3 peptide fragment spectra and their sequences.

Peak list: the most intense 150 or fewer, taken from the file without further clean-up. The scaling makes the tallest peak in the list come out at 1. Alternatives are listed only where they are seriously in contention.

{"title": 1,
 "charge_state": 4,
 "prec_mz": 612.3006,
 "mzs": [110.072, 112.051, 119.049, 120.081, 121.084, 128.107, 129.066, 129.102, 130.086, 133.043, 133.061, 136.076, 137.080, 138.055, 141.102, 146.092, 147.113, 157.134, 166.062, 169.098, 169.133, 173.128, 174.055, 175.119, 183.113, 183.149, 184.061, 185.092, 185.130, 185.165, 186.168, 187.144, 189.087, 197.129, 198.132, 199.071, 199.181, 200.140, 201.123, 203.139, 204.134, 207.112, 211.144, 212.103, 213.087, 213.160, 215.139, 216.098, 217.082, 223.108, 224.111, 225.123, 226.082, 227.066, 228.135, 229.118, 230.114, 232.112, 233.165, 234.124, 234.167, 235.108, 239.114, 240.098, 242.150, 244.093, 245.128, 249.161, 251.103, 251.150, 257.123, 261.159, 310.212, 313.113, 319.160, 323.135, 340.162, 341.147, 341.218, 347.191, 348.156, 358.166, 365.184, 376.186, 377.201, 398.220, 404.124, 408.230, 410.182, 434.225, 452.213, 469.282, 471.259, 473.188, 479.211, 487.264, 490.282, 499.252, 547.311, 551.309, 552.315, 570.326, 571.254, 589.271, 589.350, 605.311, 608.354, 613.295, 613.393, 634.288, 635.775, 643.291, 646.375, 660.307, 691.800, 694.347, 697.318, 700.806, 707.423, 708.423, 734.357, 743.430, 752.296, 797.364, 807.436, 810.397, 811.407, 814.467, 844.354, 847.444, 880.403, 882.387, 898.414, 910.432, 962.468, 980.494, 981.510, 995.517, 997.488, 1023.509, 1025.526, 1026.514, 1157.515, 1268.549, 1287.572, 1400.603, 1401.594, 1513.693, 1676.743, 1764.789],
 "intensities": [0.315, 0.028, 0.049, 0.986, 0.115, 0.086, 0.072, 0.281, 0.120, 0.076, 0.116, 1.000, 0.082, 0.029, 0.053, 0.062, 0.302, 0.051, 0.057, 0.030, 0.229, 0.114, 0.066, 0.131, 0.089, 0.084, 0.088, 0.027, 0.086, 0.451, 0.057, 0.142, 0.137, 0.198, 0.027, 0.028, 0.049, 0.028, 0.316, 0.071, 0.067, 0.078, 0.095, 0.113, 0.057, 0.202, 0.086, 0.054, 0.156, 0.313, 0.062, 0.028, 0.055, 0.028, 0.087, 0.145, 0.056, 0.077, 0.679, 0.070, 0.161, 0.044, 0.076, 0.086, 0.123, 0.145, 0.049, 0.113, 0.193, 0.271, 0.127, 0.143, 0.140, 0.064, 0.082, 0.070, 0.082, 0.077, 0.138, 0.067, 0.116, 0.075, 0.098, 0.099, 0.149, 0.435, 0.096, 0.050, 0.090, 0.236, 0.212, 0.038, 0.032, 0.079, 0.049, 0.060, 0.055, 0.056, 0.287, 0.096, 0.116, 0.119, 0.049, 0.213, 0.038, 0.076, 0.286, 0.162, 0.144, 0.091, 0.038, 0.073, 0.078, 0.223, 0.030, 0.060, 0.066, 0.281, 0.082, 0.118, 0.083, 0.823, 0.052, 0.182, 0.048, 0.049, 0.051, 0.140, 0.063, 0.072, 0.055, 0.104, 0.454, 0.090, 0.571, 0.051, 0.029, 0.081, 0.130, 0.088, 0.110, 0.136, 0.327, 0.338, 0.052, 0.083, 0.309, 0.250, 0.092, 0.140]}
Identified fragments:
imm H 110.072
y1-H2O 129.102
y1-NH3 130.086
imm C(cam) 133.043
imm Y 136.076
imm Y isotope 137.080
y1 147.113
a2 185.165
a2 isotope 186.168
b2 213.160
b3 341.218
y2-NH3 348.156
y2 365.184
int DQC(+57.02) 404.124
y3 452.213
b4 469.282
int LQQT 471.259
int SYID 479.211
y8++ 499.252
b5-H2O 552.315
b5 570.326
y4-H2O 571.254
y4 589.271
y10-H2O++ 634.288
y10++ 643.291
y5 660.307
y11-H2O++ 691.800
y11++ 700.806
y6 797.364
y7-H2O 880.403
y14++ 882.387
y7 898.414
y8 997.488
y9 1157.515
y10-NH3 1268.549
y11 1400.603
y12 1513.693
y13 1676.743
Rank 1: VLQQTISYIDQC(+57.02)VTHAHSW(+31.99)K
Confidence: fairly high, 90%
Chemical formula: C107H164N30O34S | Order taken from the database: V1-L2

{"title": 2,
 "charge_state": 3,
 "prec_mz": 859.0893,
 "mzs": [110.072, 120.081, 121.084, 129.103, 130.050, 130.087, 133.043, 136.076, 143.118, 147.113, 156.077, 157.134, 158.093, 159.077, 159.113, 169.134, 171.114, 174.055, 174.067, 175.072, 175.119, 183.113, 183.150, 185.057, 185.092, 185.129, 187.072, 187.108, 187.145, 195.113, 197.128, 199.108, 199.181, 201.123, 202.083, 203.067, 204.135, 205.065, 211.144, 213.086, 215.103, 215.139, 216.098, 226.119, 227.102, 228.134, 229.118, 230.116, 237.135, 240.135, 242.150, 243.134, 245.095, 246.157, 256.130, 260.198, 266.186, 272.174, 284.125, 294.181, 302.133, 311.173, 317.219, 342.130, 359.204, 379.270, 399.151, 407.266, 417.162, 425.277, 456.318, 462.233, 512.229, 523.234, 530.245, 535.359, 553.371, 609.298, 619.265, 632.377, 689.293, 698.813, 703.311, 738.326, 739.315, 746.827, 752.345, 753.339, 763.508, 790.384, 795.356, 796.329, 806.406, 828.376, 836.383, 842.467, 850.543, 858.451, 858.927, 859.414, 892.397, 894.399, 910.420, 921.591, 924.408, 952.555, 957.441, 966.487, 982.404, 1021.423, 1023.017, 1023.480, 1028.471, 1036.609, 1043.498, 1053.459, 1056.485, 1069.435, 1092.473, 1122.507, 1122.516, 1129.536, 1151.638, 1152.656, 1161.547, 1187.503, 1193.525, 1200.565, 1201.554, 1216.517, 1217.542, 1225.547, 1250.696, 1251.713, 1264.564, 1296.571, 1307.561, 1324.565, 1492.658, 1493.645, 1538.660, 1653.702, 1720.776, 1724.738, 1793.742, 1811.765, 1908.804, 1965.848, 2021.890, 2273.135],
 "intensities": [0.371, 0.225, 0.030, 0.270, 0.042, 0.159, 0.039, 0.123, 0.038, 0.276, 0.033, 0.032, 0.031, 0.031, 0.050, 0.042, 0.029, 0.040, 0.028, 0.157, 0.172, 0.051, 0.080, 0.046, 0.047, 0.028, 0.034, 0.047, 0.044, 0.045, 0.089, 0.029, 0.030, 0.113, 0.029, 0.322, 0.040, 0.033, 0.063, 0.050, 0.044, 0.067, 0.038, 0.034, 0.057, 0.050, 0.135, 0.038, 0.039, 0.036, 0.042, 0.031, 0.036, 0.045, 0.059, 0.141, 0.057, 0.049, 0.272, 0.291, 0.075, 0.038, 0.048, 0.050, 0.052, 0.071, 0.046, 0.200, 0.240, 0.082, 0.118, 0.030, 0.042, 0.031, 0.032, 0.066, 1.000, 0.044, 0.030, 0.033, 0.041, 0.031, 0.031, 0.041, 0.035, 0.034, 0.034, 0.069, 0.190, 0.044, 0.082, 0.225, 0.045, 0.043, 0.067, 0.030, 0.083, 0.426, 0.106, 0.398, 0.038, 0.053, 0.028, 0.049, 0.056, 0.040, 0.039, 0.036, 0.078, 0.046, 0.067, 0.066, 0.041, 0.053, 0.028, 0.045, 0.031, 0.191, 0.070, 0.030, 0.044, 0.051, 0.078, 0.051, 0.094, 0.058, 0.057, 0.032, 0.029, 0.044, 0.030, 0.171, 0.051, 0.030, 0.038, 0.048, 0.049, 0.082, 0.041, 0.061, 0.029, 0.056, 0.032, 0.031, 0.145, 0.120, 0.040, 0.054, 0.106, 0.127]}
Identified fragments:
imm H 110.072
y1-H2O 129.103
y1-NH3 130.087
y1 147.113
int AS 159.077
int SV-CO 159.113
int PV-CO 169.134
a2 175.072
int PL-CO 183.150
b2-H2O 185.057
int SP 185.092
int DA 187.072
int SV 187.108
int PP 195.113
int PV 197.128
int DL-CO 201.123
int NS 202.083
b2 203.067
int PL 211.144
int VD 215.103
int LN 228.134
int DL 229.118
int HV 237.135
int ASP 256.130
y2 260.198
b3-H2O 284.125
int PPV 294.181
b3 302.133
b4-H2O 399.151
int LPPV 407.266
b4 417.162
y4 456.318
b5-H2O 512.229
b5 530.245
y5 553.371
b13-H2O++ 703.311
y7 763.508
y8 850.543
y9 921.591
y19++ 1023.017
y10 1036.609
y11 1151.638
b11 1187.503
y12 1250.696
a12 1296.571
b12 1324.565
b14 1538.660
b15 1653.702
b16 1724.738
b17-H2O 1793.742
b17 1811.765
b18 1908.804
b19 2021.890
y21 2273.135
Rank 1: DSVDLNSSHTMHVDDASPLPPVIK selected as M+1
Confidence: high, 99%
Chemical formula: C110H176N30O39S | Order taken from the database: D1-S2, N6-M11, P21-V22

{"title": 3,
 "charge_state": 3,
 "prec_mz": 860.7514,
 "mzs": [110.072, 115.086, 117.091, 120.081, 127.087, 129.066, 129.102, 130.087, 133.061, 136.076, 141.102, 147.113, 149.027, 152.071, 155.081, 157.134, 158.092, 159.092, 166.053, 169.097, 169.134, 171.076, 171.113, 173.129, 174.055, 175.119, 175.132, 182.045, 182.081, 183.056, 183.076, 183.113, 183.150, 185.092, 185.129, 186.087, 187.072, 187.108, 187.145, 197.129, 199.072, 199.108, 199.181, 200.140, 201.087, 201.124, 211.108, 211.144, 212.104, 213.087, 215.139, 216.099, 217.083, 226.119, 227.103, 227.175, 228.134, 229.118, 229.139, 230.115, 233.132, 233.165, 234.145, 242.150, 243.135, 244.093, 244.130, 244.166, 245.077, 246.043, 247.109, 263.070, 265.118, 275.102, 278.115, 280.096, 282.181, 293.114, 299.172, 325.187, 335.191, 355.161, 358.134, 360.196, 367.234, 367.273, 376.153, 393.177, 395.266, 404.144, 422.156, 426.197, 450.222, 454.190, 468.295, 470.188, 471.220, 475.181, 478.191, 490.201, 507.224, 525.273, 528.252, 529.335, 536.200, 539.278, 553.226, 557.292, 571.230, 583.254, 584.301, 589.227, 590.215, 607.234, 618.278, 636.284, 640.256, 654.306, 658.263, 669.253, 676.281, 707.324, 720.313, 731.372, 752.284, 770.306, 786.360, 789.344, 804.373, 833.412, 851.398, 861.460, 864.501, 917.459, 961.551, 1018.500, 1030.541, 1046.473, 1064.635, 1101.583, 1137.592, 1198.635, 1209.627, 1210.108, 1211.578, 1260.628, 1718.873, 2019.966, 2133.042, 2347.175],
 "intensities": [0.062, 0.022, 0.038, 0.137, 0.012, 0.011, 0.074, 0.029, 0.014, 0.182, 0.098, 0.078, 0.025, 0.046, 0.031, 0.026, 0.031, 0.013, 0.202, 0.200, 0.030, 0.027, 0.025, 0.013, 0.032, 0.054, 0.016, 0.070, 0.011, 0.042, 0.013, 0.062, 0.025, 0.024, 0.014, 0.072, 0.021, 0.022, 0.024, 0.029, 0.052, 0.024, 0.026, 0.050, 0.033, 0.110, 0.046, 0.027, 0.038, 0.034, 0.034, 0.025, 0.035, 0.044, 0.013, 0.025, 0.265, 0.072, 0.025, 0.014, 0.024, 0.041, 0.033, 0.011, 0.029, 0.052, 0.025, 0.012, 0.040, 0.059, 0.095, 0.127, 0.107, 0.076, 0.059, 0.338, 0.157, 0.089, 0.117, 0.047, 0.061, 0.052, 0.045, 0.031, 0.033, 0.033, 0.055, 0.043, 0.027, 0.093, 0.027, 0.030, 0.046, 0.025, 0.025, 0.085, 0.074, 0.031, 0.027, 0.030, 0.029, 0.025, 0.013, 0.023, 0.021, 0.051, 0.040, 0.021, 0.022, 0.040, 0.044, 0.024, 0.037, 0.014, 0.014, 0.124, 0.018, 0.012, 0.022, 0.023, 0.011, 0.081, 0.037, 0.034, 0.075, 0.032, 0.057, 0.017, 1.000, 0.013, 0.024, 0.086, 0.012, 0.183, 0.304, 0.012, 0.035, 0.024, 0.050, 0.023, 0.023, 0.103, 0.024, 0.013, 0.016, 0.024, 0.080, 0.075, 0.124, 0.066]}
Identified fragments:
imm F 120.081
y1-H2O 129.102
y1-NH3 130.087
imm Y 136.076
y1 147.113
int PAG 226.119
y2 234.145
int PAI 282.181
int INA 299.172
y3 335.191
int PAGE 355.161
int PAII 395.266
y4 450.222
b5-NH3 454.190
int EDQP 470.188
b5 471.220
int YEDQ 536.200
b6 584.301
y6-H2O 618.278
y6 636.284
y7 707.324
b7 731.372
y8-H2O 786.360
y8 804.373
y9 917.459
y10 1030.541
y11 1101.583
y12 1198.635
Rank 1: GDINALFNYEDQPAIIPAGEDTSK selected as M+2
Confidence: high, 99%
Chemical formula: C113H172N28O41 | Taxon: Spodoptera frugiperda | Order taken from the database: G1-A5, N8-Q12, G19-E20

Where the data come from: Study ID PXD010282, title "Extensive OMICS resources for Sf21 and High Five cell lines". The study covers Spodoptera frugiperda and Trichoplusia ni. The peptides result from digestion with trypsin. The peak lists were processed by MaxQuant, which moves fragments of known charge to their 1+ m/z.